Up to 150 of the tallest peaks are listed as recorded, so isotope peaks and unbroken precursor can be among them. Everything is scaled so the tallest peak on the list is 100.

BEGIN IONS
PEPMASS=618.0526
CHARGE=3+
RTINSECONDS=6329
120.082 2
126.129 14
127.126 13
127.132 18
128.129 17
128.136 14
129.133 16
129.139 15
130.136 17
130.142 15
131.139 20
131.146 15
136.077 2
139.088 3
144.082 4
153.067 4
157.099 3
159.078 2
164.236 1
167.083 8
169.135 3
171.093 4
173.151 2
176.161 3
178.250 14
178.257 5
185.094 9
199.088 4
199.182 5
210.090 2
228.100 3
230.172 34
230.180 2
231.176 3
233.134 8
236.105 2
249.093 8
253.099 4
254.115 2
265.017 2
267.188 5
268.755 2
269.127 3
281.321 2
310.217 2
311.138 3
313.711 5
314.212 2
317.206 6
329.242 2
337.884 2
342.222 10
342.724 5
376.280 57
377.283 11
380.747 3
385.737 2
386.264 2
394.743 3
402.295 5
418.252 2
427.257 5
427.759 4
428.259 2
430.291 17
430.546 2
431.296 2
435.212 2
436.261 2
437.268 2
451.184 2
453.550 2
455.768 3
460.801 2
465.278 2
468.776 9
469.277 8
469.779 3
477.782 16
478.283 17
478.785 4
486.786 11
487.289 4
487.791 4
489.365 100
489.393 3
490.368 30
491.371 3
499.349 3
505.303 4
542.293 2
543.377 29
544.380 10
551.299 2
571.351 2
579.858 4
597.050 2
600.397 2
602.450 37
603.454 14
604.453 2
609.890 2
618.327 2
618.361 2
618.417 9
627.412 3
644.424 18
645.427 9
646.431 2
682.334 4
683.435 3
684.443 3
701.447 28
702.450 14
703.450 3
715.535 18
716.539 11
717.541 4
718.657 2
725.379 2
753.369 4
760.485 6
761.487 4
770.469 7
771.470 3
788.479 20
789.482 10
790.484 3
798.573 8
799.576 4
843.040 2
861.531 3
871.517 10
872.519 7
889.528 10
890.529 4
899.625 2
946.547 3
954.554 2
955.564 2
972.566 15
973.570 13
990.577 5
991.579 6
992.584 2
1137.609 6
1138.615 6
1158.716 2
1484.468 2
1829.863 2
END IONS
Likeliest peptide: [TMT6plex]-SLLTGSTTM[Oxidation]LILK[TMT6plex] - 99%
Elemental formula: C77[13C]8H152N16[15N]2O24S
Theoretical neutral mass: 1851.1157 Da
Precursor error: +11.0 ppm
Explained intensity: 71%
Bond coverage: 12 of 12
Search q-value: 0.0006
Taxon: Desulfitobacterium hafniense
Assignments:
126.129	reporter
127.126	reporter
127.132	reporter
128.129	reporter
128.136	reporter
129.133	reporter
129.139	reporter
130.136	reporter
130.142	reporter
131.139	reporter
131.146	reporter
159.078	TG internal
230.172	tag ion
231.176	tag ion M+1
249.093	TM[Oxidation] internal
317.206	b1
376.280	y1
377.283	y1 M+1
402.295	a2
430.291	b2
431.296	b2 M+1
489.365	y2
490.368	y2 M+1
491.371	y2 M+2
543.377	b3
544.380	b3 M+1
602.450	y3
603.454	y3 M+1
604.453	y3 M+2
644.424	b4
645.427	b4 M+1
646.431	b4 M+2
683.435	b5-H2O
701.447	b5
702.450	b5 M+1
703.450	b5 M+2
715.535	y4
716.539	y4 M+1
717.541	y4 M+2
760.485	a6
761.487	a6 M+1
770.469	b6-H2O
771.470	b6-H2O M+1
788.479	b6
789.482	b6 M+1
790.484	b6 M+2
798.573	y5-CH4SO
799.576	y5-CH4SO M+1
861.531	a7
871.517	b7-H2O
872.519	b7-H2O M+1
889.528	b7
890.529	b7 M+1
899.625	y6-CH4SO
972.566	b8-H2O
973.570	b8-H2O M+1
990.577	b8
991.579	b8 M+1
992.584	b8 M+2
1137.609	b9
1138.615	b9 M+1

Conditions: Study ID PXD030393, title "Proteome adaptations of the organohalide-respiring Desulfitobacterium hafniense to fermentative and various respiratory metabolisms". The origin of the sample is Desulfitobacterium hafniense DCB-2. Recorded for this sample: strain: DCB-2; material: cells; extract: OFF-Gel peptide fraction; fraction: 12. Enzymatic digestion was performed using trypsin. Run on Orbitrap Fusion Lumos, fragmented with HCD.